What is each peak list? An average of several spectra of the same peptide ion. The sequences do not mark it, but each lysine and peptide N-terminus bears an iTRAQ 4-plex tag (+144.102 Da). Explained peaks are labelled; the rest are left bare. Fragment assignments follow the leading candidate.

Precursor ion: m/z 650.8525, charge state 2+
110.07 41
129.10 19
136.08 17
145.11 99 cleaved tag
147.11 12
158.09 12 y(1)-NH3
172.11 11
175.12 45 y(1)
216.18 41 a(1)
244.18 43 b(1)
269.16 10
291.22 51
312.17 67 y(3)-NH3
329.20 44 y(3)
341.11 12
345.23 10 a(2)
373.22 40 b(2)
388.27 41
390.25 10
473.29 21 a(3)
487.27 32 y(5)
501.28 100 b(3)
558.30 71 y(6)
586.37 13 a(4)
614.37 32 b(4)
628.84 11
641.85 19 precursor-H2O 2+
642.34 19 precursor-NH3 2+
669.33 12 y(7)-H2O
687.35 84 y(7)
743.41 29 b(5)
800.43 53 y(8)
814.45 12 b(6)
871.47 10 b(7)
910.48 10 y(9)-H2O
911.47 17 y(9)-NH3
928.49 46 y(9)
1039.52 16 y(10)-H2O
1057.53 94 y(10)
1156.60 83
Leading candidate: VEQIEAGTPGR
Probability correct: 99%
Chemical formula: C52[13C]3H93N16[15N]O19
Share of listed intensity explained: 77%

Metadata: The sample was obtained from Plasmodium falciparum. The technique used to fragment the peptides was HCD.